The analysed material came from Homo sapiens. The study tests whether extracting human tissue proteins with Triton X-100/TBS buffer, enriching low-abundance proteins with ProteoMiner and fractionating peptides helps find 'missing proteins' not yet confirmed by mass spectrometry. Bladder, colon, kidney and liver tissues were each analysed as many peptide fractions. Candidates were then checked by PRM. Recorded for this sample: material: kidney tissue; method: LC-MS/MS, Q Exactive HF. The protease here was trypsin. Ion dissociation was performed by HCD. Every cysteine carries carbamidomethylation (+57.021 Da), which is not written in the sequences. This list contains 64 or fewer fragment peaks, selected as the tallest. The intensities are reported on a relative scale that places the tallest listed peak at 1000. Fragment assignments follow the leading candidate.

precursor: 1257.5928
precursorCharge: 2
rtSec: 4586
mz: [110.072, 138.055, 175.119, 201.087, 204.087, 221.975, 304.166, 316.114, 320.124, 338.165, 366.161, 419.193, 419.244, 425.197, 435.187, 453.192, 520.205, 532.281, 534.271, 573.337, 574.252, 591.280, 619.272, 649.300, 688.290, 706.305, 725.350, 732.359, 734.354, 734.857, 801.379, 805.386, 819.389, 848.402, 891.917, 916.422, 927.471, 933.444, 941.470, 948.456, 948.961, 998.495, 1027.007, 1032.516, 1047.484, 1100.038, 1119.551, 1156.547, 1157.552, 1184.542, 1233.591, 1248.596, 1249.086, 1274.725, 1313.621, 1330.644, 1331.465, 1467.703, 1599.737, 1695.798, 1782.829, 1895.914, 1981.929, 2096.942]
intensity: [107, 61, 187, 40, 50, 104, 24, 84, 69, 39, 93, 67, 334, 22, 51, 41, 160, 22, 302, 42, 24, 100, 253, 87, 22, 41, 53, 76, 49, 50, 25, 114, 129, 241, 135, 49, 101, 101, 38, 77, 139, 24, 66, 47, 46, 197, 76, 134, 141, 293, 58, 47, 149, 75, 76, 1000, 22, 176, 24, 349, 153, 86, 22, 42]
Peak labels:
  175.119 y1 +R
  419.244 y3 +MI
  534.271 y4 +D
  649.300 y5 +D
  805.386 y7 +GV
  933.444 y8 +Q
  1032.516 y9 +V
  1119.551 y10 +S
  1233.591 y11 +N
  1330.644 y12 +P
  1467.703 y13 +H
  734.354 y13^2
  1695.798 y15 +PM
  848.402 y15^2
  1782.829 y16 +S
  891.917 y16^2
  1895.914 y17 +L
  948.456 y17^2
  1100.038 y20^2 +FGV
  1157.552 y21^2 +D
  201.087 b2 +AE
  316.114 b3 +D
  520.205 b5 +FG
  619.272 b6 +V
  732.359 b7 +L
  819.389 b8 +S
  1047.484 b10 +PM
  1184.542 b11 +H
  916.422 y8-17
  1313.621 y12-17
  725.350 y13-18^2
  801.379 b8-18
  591.280 a6
  1156.547 a11
  1248.596 precursor-18^2
  1249.086 precursor-17^2
  304.166 int. FGV
  320.124 int. DFG
  366.161 int. PMH
  419.193 int. DFGV
  453.192 int. SPMH
  110.072 imm(H)
  734.857 y13^2+i
  948.961 y17^2+i
Suggested sequence: AEDFGVLSPMHPNSVQGVDDMIR 0.99
Chemical formula: C107H168N30O36S2; Theoretical neutral mass: 2513.1679 Da; Share of listed intensity explained: 87%; Bonds covered: 17 of 22; Protein: Unconventional myosin-VIIb (MYO7B, Q6PIF6); Position in protein: 50-72